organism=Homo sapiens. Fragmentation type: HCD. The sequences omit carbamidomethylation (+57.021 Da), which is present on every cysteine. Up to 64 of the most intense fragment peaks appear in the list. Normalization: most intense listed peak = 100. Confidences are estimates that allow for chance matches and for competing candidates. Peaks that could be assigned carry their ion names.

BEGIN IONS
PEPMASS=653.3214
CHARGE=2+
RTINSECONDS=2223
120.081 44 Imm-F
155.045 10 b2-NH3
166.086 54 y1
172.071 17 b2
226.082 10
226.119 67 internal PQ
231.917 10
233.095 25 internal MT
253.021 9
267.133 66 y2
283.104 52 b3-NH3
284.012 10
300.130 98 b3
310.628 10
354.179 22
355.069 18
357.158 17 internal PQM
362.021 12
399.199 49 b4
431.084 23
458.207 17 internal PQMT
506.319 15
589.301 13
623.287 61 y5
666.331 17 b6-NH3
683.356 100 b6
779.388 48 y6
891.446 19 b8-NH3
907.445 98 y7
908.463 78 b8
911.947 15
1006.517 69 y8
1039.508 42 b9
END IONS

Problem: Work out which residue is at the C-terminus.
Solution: F = phenylalanine.

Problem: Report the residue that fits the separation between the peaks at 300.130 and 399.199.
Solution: The residue matching the gap of 99.069 is valine (V), residue mass 99.068.

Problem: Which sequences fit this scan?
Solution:
1) GNQVQRPQMTF: 99%

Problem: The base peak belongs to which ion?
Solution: The signal at m/z 683.356 corresponds to b6, namely the first 6 residues (GNQVQR), charge 1+.